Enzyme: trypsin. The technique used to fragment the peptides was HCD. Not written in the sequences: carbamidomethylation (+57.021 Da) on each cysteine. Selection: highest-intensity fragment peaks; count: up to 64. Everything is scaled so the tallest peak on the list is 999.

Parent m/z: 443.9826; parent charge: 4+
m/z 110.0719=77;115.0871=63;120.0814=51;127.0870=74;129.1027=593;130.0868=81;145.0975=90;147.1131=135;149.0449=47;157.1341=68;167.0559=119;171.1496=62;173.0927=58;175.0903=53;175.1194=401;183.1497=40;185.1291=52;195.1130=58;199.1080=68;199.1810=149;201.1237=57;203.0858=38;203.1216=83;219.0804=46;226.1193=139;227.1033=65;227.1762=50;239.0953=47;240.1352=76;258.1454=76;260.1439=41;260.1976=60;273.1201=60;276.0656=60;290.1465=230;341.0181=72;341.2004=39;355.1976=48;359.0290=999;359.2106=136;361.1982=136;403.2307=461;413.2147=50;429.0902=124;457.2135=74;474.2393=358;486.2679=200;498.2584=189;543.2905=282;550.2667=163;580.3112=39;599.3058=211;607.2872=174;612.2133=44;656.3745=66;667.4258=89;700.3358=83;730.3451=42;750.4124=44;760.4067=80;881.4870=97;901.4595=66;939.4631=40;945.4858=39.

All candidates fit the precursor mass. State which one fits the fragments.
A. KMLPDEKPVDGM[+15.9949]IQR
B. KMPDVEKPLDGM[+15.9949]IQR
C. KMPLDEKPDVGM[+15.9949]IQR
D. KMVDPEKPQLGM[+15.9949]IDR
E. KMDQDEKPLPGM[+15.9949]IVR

D fits best.

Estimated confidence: high
Peak annotations: 175.1194 y1+ | 260.1439 b2+ | 273.1201 y2-NH3+ | 290.1465 y2+ | 341.2004 b3-H2O+ | 355.1976 internal PEK | 359.2106 b3+ | 403.2307 y3+ | 457.2135 b4-NH3+ | 474.2393 b4+ | 486.2679 y4-CH4SO+ | 543.2905 y5-CH4SO+ | 550.2667 y4+ | 580.3112 internal PEKPQ | 607.2872 y5+ | 656.3745 y6-CH4SO+ | 700.3358 b6+ | 881.4870 y8-CH4SO+ | 945.4858 y8+